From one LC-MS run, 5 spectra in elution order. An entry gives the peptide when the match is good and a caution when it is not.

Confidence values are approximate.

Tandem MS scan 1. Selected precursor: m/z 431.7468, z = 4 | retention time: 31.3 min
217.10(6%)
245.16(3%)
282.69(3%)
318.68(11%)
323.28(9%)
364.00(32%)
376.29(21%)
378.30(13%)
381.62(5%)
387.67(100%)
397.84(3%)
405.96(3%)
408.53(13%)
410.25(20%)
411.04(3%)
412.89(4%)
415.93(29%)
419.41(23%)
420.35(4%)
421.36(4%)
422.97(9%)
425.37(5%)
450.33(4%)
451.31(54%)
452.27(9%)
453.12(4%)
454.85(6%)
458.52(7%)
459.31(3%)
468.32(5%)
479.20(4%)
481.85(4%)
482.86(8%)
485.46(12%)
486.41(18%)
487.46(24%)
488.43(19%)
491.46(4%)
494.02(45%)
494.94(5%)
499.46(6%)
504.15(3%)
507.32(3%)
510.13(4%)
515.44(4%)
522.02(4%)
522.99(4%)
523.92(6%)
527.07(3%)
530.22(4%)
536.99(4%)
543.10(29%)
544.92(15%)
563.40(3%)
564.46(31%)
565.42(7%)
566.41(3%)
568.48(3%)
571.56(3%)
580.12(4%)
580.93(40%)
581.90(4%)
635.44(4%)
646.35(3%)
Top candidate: [+304.2071]-PFSN[+0.9840]SHNALK[+304.2071] 90%
Assignments:
217.10(6%) "?"
245.16(3%) "?"
282.69(3%) "?"
318.68(11%) "?"
323.28(9%) "?"
364.00(32%) "?"
376.29(21%) "?"
378.30(13%) "?"
381.62(5%) "?"
387.67(100%) "?"
397.84(3%) "?"
405.96(3%) "?"
408.53(13%) "?"
410.25(20%) "?"
411.04(3%) "?"
412.89(4%) "?"
415.93(29%) "?"
419.41(23%) "?"
420.35(4%) "?"
421.36(4%) "?"
422.97(9%) "?"
425.37(5%) "?"
450.33(4%) "?"
451.31(54%) "y1"
452.27(9%) "y1 isotope"
453.12(4%) "?"
454.85(6%) "?"
458.52(7%) "?"
459.31(3%) "?"
468.32(5%) "?"
479.20(4%) "?"
481.85(4%) "?"
482.86(8%) "?"
485.46(12%) "?"
486.41(18%) "?"
487.46(24%) "y6^2"
488.43(19%) "?"
491.46(4%) "?"
494.02(45%) "?"
494.94(5%) "?"
499.46(6%) "?"
504.15(3%) "?"
507.32(3%) "?"
510.13(4%) "?"
515.44(4%) "?"
522.02(4%) "?"
522.99(4%) "?"
523.92(6%) "?"
527.07(3%) "?"
530.22(4%) "?"
536.99(4%) "?"
543.10(29%) "?"
544.92(15%) "y7^2"
563.40(3%) "?"
564.46(31%) "y2"
565.42(7%) "y2 isotope"
566.41(3%) "?"
568.48(3%) "?"
571.56(3%) "?"
580.12(4%) "?"
580.93(40%) "b8^2"
581.90(4%) "?"
635.44(4%) "y3"
646.35(3%) "?"

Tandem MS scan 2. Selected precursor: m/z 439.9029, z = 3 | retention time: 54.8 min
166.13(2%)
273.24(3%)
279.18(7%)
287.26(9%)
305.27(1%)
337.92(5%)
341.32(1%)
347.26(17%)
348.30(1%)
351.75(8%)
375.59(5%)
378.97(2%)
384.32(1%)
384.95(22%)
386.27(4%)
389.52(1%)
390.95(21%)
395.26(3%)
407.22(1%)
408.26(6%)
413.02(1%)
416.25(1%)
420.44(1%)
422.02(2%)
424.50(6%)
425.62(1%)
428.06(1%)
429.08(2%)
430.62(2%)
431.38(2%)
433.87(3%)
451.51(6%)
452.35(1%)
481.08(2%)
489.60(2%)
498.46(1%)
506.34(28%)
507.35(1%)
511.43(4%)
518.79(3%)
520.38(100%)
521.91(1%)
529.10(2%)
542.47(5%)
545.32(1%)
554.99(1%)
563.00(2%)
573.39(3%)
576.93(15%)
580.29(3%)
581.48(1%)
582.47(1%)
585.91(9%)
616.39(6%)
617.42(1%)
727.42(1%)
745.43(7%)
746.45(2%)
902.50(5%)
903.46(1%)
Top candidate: [+304.2071]-MHESLHLF 99%
Assignments:
166.13(2%) "y1"
273.24(3%) "?"
279.18(7%) "y2"
287.26(9%) "b2^2"
305.27(1%) "?"
337.92(5%) "?"
341.32(1%) "?"
347.26(17%) "b6^3"
348.30(1%) "?"
351.75(8%) "b3^2"
375.59(5%) "?"
378.97(2%) "?"
384.32(1%) "?"
384.95(22%) "b7^3"
386.27(4%) "b4-H2O^2"
389.52(1%) "?"
390.95(21%) "?"
395.26(3%) "b4^2"
407.22(1%) "?"
408.26(6%) "a1"
413.02(1%) "?"
416.25(1%) "?"
420.44(1%) "?"
422.02(2%) "?"
424.50(6%) "?"
425.62(1%) "?"
428.06(1%) "?"
429.08(2%) "?"
430.62(2%) "?"
431.38(2%) "?"
433.87(3%) "?"
451.51(6%) "?"
452.35(1%) "?"
481.08(2%) "?"
489.60(2%) "?"
498.46(1%) "?"
506.34(28%) "?"
507.35(1%) "?"
511.43(4%) "?"
518.79(3%) "?"
520.38(100%) "b6^2"
521.91(1%) "?"
529.10(2%) "?"
542.47(5%) "?"
545.32(1%) "?"
554.99(1%) "?"
563.00(2%) "?"
573.39(3%) "b2"
576.93(15%) "b7^2"
580.29(3%) "?"
581.48(1%) "?"
582.47(1%) "?"
585.91(9%) "?"
616.39(6%) "y5"
617.42(1%) "y5 isotope"
727.42(1%) "?"
745.43(7%) "y6"
746.45(2%) "y6 isotope"
902.50(5%) "b5"
903.46(1%) "b5 isotope"

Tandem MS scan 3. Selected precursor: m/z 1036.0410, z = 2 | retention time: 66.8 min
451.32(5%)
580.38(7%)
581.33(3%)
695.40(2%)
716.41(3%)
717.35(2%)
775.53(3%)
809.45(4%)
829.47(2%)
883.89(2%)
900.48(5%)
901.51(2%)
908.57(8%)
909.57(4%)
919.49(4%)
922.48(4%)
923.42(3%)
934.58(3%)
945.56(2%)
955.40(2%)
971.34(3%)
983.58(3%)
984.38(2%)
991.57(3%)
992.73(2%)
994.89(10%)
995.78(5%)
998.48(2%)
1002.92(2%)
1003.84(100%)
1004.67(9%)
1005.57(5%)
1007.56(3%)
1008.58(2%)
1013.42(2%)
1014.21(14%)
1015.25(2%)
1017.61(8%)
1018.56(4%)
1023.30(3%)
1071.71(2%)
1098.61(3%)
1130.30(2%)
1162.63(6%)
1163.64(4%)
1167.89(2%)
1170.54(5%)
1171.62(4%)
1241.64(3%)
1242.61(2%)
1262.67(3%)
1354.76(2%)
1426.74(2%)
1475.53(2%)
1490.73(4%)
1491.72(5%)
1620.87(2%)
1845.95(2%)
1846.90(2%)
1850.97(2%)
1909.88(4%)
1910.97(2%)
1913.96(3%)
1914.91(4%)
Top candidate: [+304.2071]-TYM[+15.9949]LAFDVNDEK[+304.2071] with an M+1 precursor 90%
Assignments:
451.32(5%) "y1"
580.38(7%) "y2"
581.33(3%) "y2 isotope"
695.40(2%) "y3"
716.41(3%) "b3"
717.35(2%) "?"
775.53(3%) "?"
809.45(4%) "y4"
829.47(2%) "b4"
883.89(2%) "?"
900.48(5%) "b5"
901.51(2%) "b5 isotope"
908.57(8%) "y5"
909.57(4%) "y5 isotope"
919.49(4%) "?"
922.48(4%) "?"
923.42(3%) "?"
934.58(3%) "?"
945.56(2%) "?"
955.40(2%) "?"
971.34(3%) "?"
983.58(3%) "?"
984.38(2%) "?"
991.57(3%) "?"
992.73(2%) "?"
994.89(10%) "?"
995.78(5%) "?"
998.48(2%) "?"
1002.92(2%) "?"
1003.84(100%) "?"
1004.67(9%) "?"
1005.57(5%) "?"
1007.56(3%) "?"
1008.58(2%) "?"
1013.42(2%) "?"
1014.21(14%) "?"
1015.25(2%) "?"
1017.61(8%) "?"
1018.56(4%) "?"
1023.30(3%) "?"
1071.71(2%) "?"
1098.61(3%) "?"
1130.30(2%) "?"
1162.63(6%) "b7"
1163.64(4%) "b7 isotope"
1167.89(2%) "?"
1170.54(5%) "y7"
1171.62(4%) "y7 isotope"
1241.64(3%) "y8"
1242.61(2%) "y8 isotope"
1262.67(3%) "?"
1354.76(2%) "y9"
1426.74(2%) "?"
1475.53(2%) "?"
1490.73(4%) "b10"
1491.72(5%) "?"
1620.87(2%) "?"
1845.95(2%) "?"
1846.90(2%) "?"
1850.97(2%) "?"
1909.88(4%) "?"
1910.97(2%) "?"
1913.96(3%) "?"
1914.91(4%) "?"

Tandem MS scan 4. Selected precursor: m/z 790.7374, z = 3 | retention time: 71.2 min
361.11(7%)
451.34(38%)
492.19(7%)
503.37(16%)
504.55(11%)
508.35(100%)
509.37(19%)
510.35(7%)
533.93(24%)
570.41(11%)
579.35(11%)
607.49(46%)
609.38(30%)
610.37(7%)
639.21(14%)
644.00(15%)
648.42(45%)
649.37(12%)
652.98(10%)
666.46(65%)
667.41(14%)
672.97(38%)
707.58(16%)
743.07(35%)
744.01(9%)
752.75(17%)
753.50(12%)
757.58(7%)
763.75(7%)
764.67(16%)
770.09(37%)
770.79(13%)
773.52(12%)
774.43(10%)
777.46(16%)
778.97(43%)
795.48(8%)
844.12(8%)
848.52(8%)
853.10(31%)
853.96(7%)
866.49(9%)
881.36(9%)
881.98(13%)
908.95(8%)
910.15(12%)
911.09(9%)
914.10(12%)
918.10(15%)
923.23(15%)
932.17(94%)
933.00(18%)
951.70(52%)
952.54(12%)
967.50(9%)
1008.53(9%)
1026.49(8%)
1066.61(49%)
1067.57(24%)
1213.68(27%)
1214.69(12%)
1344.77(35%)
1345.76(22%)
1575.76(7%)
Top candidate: [+304.2071]-VVYEN[+0.9840]GVFMC[+57.0215]AEGTGK[+304.2071] 60%
Assignments:
361.11(7%) "?"
451.34(38%) "y1"
492.19(7%) "?"
503.37(16%) "b2"
504.55(11%) "?"
508.35(100%) "y2"
509.37(19%) "y2 isotope"
510.35(7%) "?"
533.93(24%) "b7^2"
570.41(11%) "y8-H2O^2"
579.35(11%) "y8^2"
607.49(46%) "b8^2"
609.38(30%) "y3"
610.37(7%) "y3 isotope"
639.21(14%) "?"
644.00(15%) "y9-H2O^2"
648.42(45%) "b3-H2O or y4-H2O"
649.37(12%) "?"
652.98(10%) "y9^2"
666.46(65%) "y4 or b3"
667.41(14%) "?"
672.97(38%) "b9^2"
707.58(16%) "?"
743.07(35%) "?"
744.01(9%) "?"
752.75(17%) "b10^2"
753.50(12%) "?"
757.58(7%) "?"
763.75(7%) "?"
764.67(16%) "?"
770.09(37%) "?"
770.79(13%) "?"
773.52(12%) "?"
774.43(10%) "?"
777.46(16%) "b4-H2O or y5-H2O"
778.97(43%) "?"
795.48(8%) "?"
844.12(8%) "b12-H2O^2 or y13-H2O^2"
848.52(8%) "y6-H2O"
853.10(31%) "y13^2 or b12^2"
853.96(7%) "?"
866.49(9%) "y6"
881.36(9%) "b13^2"
881.98(13%) "?"
908.95(8%) "?"
910.15(12%) "?"
911.09(9%) "?"
914.10(12%) "?"
918.10(15%) "?"
923.23(15%) "b14-H2O^2"
932.17(94%) "b14^2"
933.00(18%) "?"
951.70(52%) "b15-H2O^2"
952.54(12%) "?"
967.50(9%) "b6"
1008.53(9%) "y7-H2O"
1026.49(8%) "y7"
1066.61(49%) "b7"
1067.57(24%) "b7 isotope"
1213.68(27%) "b8"
1214.69(12%) "b8 isotope"
1344.77(35%) "b9"
1345.76(22%) "b9 isotope"
1575.76(7%) "?"

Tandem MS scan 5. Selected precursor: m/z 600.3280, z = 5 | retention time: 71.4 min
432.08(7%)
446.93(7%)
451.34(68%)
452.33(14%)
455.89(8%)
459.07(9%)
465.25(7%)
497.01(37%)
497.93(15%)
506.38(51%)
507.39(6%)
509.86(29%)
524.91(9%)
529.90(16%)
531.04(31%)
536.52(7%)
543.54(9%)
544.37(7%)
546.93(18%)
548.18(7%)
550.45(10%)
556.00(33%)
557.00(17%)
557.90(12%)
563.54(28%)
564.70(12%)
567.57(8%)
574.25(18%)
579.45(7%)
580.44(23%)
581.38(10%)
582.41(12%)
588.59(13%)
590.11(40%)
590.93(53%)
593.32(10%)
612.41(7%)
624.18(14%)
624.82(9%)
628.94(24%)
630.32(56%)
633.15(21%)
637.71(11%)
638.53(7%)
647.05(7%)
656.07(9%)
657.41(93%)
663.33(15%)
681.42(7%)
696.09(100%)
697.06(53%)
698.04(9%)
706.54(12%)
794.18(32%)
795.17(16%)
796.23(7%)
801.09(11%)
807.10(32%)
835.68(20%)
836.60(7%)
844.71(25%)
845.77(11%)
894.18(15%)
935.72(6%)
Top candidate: [+304.2071]-EIYFHGEPIPVTVTVTN[+0.9840]NTEK[+304.2071] 50%; alternatively [+304.2071]-EIYFHGEPIPVTVTVTNN[+0.9840]TEK[+304.2071] 45%
Assignments (first sequence):
432.08(7%) "?"
446.93(7%) "?"
451.34(68%) "y1"
452.33(14%) "y1 isotope"
455.89(8%) "?"
459.07(9%) "?"
465.25(7%) "?"
497.01(37%) "?"
497.93(15%) "?"
506.38(51%) "y6^2"
507.39(6%) "?"
509.86(29%) "?"
524.91(9%) "?"
529.90(16%) "?"
531.04(31%) "?"
536.52(7%) "?"
543.54(9%) "?"
544.37(7%) "?"
546.93(18%) "?"
548.18(7%) "?"
550.45(10%) "?"
556.00(33%) "?"
557.00(17%) "?"
557.90(12%) "?"
563.54(28%) "?"
564.70(12%) "?"
567.57(8%) "?"
574.25(18%) "?"
579.45(7%) "?"
580.44(23%) "y2"
581.38(10%) "y2 isotope"
582.41(12%) "?"
588.59(13%) "?"
590.11(40%) "?"
590.93(53%) "b7^2"
593.32(10%) "?"
612.41(7%) "?"
624.18(14%) "?"
624.82(9%) "?"
628.94(24%) "?"
630.32(56%) "?"
633.15(21%) "?"
637.71(11%) "?"
638.53(7%) "?"
647.05(7%) "?"
656.07(9%) "?"
657.41(93%) "?"
663.33(15%) "y3-H2O"
681.42(7%) "y3"
696.09(100%) "b9^2"
697.06(53%) "?"
698.04(9%) "?"
706.54(12%) "y10^2"
794.18(32%) "b11^2"
795.17(16%) "?"
796.23(7%) "?"
801.09(11%) "?"
807.10(32%) "?"
835.68(20%) "?"
836.60(7%) "?"
844.71(25%) "?"
845.77(11%) "?"
894.18(15%) "b13^2"
935.72(6%) "?"

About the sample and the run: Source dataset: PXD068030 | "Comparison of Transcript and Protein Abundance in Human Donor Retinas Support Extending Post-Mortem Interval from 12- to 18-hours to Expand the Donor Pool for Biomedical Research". The biological material was derived from Homo sapiens. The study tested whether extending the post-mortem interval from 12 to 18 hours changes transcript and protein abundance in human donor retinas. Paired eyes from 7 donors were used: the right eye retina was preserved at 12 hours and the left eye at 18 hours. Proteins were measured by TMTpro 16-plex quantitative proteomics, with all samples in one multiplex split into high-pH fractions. Conditions of this sample: material: retina (macular punch inferior to fovea); mixed in multiplex: post-mortem interval 12 h and 18 h, 7 donors; fraction: high pH fraction 27% acetonitrile. The protein sample was treated with trypsin for digestion. Instrument: Orbitrap Eclipse, CID. MS2 resolution: low (0.5 m/z tolerance).